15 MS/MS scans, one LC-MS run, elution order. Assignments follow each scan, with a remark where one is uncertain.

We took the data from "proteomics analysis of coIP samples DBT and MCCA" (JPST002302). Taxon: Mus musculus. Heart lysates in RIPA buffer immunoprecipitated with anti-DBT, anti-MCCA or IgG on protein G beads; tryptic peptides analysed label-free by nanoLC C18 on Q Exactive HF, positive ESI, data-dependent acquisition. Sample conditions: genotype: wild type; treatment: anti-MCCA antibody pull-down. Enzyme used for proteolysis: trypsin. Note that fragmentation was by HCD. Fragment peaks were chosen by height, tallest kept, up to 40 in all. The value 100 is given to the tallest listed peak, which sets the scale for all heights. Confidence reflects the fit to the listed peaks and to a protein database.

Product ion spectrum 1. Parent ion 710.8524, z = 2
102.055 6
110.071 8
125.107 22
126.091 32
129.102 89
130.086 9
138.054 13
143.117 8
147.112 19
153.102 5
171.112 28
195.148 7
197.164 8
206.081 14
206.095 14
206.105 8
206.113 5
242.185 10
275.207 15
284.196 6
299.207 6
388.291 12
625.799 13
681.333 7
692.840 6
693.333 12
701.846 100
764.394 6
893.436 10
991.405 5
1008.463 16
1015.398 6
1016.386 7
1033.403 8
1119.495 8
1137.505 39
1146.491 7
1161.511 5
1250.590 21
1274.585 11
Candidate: [Acetyl]-KLEDEC[Carbamidomethyl]SELKK (0.90)
Marked peaks:
102.055 → imm(E)
129.102 → y1-H2O
130.086 → y1-NH3
143.117 → a1
147.112 → y1
171.112 → b1
242.185 → int LK
275.207 → y2
284.196 → b2
388.291 → y3
625.799 → y10++
701.846 → precursor-H2O++
764.394 → y6
893.436 → y7
1008.463 → y8
1015.398 → b8-H2O
1016.386 → b8-NH3
1033.403 → b8
1119.495 → y9-H2O
1137.505 → y9
1146.491 → b9
1250.590 → y10
1274.585 → b10

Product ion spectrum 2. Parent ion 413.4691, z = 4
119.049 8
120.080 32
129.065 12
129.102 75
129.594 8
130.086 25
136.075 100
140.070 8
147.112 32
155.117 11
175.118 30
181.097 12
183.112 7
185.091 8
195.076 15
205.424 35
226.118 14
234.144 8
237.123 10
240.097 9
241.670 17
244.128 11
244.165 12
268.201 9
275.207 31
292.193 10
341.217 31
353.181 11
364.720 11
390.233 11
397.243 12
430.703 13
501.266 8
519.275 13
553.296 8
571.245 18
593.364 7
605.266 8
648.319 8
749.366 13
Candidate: [Delta:H(2)C(2)]-IKELTYQTEEDKK (0.85)
Marked peaks:
129.102 → y1-H2O
129.594 → y2-NH3++
130.086 → y1-NH3
136.075 → imm(Y)
147.112 → y1
244.128 → int DK
268.201 → b2
275.207 → y2
390.233 → y3
397.243 → b3
430.703 → y7-NH3++
501.266 → y4-H2O
519.275 → y4
593.364 → b5-H2O
648.319 → y5
749.366 → y6

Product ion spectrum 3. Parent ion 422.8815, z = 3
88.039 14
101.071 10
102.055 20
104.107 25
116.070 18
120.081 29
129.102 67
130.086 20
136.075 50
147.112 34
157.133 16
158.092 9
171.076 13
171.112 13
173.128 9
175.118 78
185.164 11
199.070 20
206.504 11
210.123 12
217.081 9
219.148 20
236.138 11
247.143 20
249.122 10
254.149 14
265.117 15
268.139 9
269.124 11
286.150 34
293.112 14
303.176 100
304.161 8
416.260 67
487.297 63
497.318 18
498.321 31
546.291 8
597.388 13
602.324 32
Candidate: [Acetyl]-TKYETDAIQR (0.85)
Marked peaks:
88.039 → imm(D)
101.071 → imm(Q)
102.055 → imm(E)
116.070 → a1
136.075 → imm(Y)
158.092 → y1-NH3
175.118 → y1
199.070 → int TD-H2O
217.081 → int TD
254.149 → b2-H2O
265.117 → int YE-CO
286.150 → y2-NH3
293.112 → int YE
303.176 → y2
416.260 → y3
487.297 → y4
602.324 → y5

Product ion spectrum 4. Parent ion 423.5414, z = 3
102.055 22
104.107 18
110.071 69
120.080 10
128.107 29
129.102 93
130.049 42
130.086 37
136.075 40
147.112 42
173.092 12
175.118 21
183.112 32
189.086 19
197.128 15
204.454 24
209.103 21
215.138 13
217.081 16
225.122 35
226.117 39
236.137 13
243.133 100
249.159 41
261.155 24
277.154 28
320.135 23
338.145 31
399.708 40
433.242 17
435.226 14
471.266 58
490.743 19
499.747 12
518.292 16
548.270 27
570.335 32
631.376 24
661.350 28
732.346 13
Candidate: [Acetyl]-DLEAHIDTANK (0.85)
Marked peaks:
102.055 → imm(E)
110.071 → imm(H)
129.102 → y1-H2O
130.049 → a1
130.086 → y1-NH3
147.112 → y1
243.133 → a2
261.155 → y2
320.135 → int EAH-H2O
338.145 → int EAH
399.708 → y7++
433.242 → y4
435.226 → y8++
490.743 → y9-H2O++
499.747 → y9++
548.270 → y5
661.350 → y6

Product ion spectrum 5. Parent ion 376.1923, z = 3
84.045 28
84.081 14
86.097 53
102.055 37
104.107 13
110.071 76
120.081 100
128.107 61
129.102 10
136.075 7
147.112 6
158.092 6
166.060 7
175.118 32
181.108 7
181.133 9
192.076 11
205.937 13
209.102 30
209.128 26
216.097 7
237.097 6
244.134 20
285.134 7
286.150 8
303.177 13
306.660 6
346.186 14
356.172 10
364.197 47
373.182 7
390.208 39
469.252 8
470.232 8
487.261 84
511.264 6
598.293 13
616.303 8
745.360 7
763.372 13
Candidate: [Acetyl]-LAHFEPSQR (0.85)
Marked peaks:
84.045 → imm(E-H2O)
86.097 → imm(L/I)
102.055 → imm(E)
110.071 → imm(H)
120.081 → imm(F)
128.107 → a1
158.092 → y1-NH3
175.118 → y1
181.108 → int AH-CO
209.102 → int AH
209.128 → b2-H2O
216.097 → int SQ
244.134 → y4++
285.134 → int HF
286.150 → y2-NH3
303.177 → y2
346.186 → b3-H2O
356.172 → int AHF
364.197 → b3
373.182 → y3-NH3
390.208 → y3
469.252 → y4-H2O
470.232 → y4-NH3
487.261 → y4
511.264 → b4
598.293 → y5-H2O
616.303 → y5
745.360 → y6-H2O
763.372 → y6

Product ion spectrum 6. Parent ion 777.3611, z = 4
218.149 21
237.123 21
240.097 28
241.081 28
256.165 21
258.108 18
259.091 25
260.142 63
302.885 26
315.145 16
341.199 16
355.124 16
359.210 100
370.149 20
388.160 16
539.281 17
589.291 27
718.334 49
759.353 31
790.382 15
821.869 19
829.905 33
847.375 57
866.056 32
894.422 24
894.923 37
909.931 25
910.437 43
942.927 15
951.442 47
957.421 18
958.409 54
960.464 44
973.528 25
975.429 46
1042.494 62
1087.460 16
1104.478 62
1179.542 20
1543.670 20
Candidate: MKVPVSGDVKEETEEENVEQEENQEAK with an M+2 precursor (0.90)
Marked peaks:
218.149 → y2
240.097 → int EQ-H2O
241.081 → int EE-H2O
258.108 → int EQ
259.091 → int EE
260.142 → b2
341.199 → b3-H2O
359.210 → b3
589.291 → y5
718.334 → y6
829.905 → b15++
847.375 → y7
894.422 → b16++
894.923 → b16++ iso1
942.927 → b17-NH3++
951.442 → b17++
957.421 → y8-H2O
958.409 → y8-NH3
975.429 → y8
1087.460 → y9-NH3
1104.478 → y9

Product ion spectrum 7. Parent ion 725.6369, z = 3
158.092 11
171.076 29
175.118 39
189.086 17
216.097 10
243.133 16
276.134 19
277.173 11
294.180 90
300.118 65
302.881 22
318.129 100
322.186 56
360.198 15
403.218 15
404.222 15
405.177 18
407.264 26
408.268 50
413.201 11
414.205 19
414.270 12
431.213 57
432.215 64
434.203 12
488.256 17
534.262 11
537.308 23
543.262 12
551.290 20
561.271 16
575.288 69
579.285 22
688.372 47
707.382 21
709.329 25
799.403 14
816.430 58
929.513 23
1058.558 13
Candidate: KM[Oxidation]EGDLNEMEIQLSQANR, carrying an iron(III) ion in place of three protons (+52.911 Da) at an undetermined site (0.60); alternatively KMEGDLNEM[Oxidation]EIQLSQANR with an iron(III) ion in place of three protons (+52.911 Da); the site is not settled (0.30)
The site of the modification is ambiguous.
Marked peaks for the first candidate:
158.092 → y1-NH3
175.118 → y1
276.134 → b2
360.198 → y3
405.177 → b3
488.256 → y4
575.288 → y5
688.372 → y6
799.403 → y7-NH3
816.430 → y7
929.513 → y8
1058.558 → y9

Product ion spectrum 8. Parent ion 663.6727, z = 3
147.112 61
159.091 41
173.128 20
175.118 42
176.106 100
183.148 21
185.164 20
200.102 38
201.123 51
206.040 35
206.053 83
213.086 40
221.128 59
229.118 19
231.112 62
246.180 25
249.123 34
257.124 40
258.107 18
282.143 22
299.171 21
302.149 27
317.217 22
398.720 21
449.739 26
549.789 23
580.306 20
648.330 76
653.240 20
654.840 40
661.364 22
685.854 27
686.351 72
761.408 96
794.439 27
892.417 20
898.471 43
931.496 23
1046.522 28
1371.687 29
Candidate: FTAQGLPDLN[Deamidated]HSQVYAVK (0.99)
Marked peaks:
147.112 → y1
221.128 → a2
231.112 → b2-H2O
246.180 → y2
249.123 → b2
257.124 → int AQG
299.171 → int QGL
302.149 → b3-H2O
317.217 → y3
580.306 → y10++
686.351 → y12++
794.439 → y7
931.496 → y8
1046.522 → y9
1371.687 → y12

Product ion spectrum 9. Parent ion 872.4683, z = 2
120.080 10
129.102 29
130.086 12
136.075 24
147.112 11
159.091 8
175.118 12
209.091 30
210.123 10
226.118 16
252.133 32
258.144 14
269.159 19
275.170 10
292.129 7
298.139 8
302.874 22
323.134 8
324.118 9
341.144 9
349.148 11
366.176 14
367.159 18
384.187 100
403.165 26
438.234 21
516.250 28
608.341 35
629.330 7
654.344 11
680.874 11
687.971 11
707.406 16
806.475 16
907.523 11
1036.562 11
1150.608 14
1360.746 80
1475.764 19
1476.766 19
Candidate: [Delta:H(2)C(2)]-NKDPLNETVVGLYQK (0.85)
Marked peaks:
129.102 → y1-H2O
130.086 → y1-NH3
136.075 → imm(Y)
147.112 → y1
252.133 → b2-NH3
258.144 → y2-NH3
269.159 → b2
275.170 → y2
292.129 → int YQ
366.176 → b3-H2O
367.159 → b3-NH3
384.187 → b3
438.234 → y3
608.341 → y5
654.344 → int PLNETV
680.874 → y12++
707.406 → y6
806.475 → y7
907.523 → y8
1036.562 → y9
1150.608 → y10
1360.746 → y12
1475.764 → y13
1476.766 → y13 iso1

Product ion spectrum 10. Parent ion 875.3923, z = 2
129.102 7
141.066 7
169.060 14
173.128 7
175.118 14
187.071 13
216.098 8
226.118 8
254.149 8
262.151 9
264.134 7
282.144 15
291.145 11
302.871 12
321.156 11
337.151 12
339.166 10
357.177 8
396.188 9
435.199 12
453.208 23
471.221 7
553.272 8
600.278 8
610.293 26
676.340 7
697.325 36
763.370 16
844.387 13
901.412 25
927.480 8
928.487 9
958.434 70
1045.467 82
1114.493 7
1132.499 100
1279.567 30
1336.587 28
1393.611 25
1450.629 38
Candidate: [Acetyl]-GSLGGGFSSGGFSGGSFSR (0.25)
Marked peaks:
169.060 → b2-H2O
175.118 → y1
187.071 → b2
262.151 → y2
282.144 → b3-H2O
339.166 → b4-H2O
357.177 → b4
396.188 → b5-H2O
453.208 → b6-H2O
471.221 → b6
553.272 → y5
600.278 → b7-H2O
610.293 → y6
697.325 → y7
844.387 → y8
901.412 → y9
958.434 → y10
1045.467 → y11
1114.493 → y12-H2O
1132.499 → y12
1279.567 → y13
1336.587 → y14
1393.611 → y15
1450.629 → y16

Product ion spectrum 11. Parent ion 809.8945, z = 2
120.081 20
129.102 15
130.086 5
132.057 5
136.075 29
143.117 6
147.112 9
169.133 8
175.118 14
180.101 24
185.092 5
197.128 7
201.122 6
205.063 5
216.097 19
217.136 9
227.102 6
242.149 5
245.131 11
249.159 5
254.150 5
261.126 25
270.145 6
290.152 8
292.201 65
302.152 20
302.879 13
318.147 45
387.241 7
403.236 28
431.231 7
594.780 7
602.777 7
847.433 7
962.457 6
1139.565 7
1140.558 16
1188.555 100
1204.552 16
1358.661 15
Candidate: IM[Oxidation]GIPEDEQ[Deamidated]MGLLR (0.75)
Marked peaks:
175.118 → y1
197.128 → b2-CH4SO
254.150 → b3-CH4SO
261.126 → b2
290.152 → a3
302.152 → int MGL
318.147 → b3
403.236 → a4
431.231 → b4
594.780 → y10++
847.433 → y7
962.457 → y8
1188.555 → y10
1358.661 → y12

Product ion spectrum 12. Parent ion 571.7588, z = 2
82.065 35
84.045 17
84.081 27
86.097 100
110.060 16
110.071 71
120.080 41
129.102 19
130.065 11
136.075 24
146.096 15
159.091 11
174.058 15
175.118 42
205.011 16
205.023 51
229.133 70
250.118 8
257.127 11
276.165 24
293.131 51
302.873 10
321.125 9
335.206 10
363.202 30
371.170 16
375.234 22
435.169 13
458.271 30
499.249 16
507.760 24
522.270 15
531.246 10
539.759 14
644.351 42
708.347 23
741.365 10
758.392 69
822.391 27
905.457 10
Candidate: [Acetyl]-MFNWM[Oxidation]VTR (0.90)
Marked peaks:
120.080 → imm(F)
159.091 → imm(W)
174.058 → b1
175.118 → y1
276.165 → y2
293.131 → a2
321.125 → b2
375.234 → y3
435.169 → b3
458.271 → y4-CH4SO
522.270 → y4
539.759 → precursor-CH4SO++
644.351 → y5-CH4SO
708.347 → y5
758.392 → y6-CH4SO
822.391 → y6
905.457 → y7-CH4SO

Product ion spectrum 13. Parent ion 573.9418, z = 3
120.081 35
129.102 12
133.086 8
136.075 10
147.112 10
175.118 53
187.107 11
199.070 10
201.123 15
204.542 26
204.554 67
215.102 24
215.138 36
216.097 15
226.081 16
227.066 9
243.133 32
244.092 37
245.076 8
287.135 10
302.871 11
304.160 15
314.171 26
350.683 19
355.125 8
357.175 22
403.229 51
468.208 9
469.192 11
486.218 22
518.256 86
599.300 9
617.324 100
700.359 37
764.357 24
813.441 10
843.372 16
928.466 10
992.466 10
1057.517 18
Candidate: LQ[Deamidated]NEIEDLM[Oxidation]VDVER (0.98)
Marked peaks:
175.118 → y1
187.107 → int VD-CO
215.102 → int VD
215.138 → a2
216.097 → int Q[Deamidated]N-CO
227.066 → int ED-H2O
243.133 → b2
244.092 → int Q[Deamidated]N
245.076 → int ED
287.135 → y2-NH3
304.160 → y2
314.171 → int VDV
357.175 → b3
403.229 → y3
468.208 → b4-H2O
469.192 → b4-NH3
486.218 → b4
518.256 → y4
599.300 → b5
617.324 → y5
700.359 → y6-CH4SO
764.357 → y6
813.441 → y7-CH4SO
843.372 → b7
928.466 → y8-CH4SO
992.466 → y8
1057.517 → y9-CH4SO

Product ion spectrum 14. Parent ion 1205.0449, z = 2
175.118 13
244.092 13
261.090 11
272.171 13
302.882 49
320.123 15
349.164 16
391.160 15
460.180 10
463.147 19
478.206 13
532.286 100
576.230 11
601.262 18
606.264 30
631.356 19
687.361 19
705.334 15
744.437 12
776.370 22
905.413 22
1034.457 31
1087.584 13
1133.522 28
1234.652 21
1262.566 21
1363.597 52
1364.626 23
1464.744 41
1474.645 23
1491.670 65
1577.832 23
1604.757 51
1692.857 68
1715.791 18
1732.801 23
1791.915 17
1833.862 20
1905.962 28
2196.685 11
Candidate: MESDLTQLQTEVEEAVQEC[Propionamide]R (0.90)
Marked peaks:
175.118 → y1
261.090 → b2
320.123 → a3
349.164 → y2
463.147 → b4
478.206 → y3
576.230 → b5
606.264 → y4
705.334 → y5
776.370 → y6
905.413 → y7
1034.457 → y8
1133.522 → y9
1262.566 → y10
1474.645 → y12-NH3
1491.670 → y12
1604.757 → y13
1715.791 → y14-NH3
1732.801 → y14
1833.862 → y15

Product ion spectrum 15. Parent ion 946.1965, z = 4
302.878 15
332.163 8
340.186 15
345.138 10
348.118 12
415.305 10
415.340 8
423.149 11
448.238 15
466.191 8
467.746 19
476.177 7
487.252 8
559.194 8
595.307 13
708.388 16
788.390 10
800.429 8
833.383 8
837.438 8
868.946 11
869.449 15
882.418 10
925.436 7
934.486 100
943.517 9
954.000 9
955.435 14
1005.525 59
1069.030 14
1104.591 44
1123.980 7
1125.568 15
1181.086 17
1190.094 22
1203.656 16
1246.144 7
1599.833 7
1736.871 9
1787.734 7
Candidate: DSYGASSPWC[Carbamidomethyl]DYQLRPNFTIAM[Oxidation]VVAPELFTAEK with an M+2 precursor (0.30); alternatively DSYGASSPWC[Carbamidomethyl]DYQLRPN[Deamidated]FTIAM[Oxidation]VVAPELFTAEK with an M+1 precursor (0.25); alternatively DSYGASSPWC[Carbamidomethyl]DYQ[Deamidated]LRPNFTIAM[Oxidation]VVAPELFTAEK with an M+1 precursor (0.10); alternatively DSYGASSPW[Oxidation]C[Carbamidomethyl]DYQLRPNFTIAMVVAPELFTAEK with an M+2 precursor (0.10)
Marked peaks for the first candidate:
332.163 → int IAM[Oxidation]
340.186 → int PEL
348.118 → b3-H2O
423.149 → b4
448.238 → y4
467.746 → y8++
476.177 → b5-H2O
487.252 → int PELF
559.194 → int PWC[Carbamidomethyl]D
595.307 → y5
708.388 → y6
837.438 → y7
934.486 → y8
1005.525 → y9
1104.591 → y10
1203.656 → y11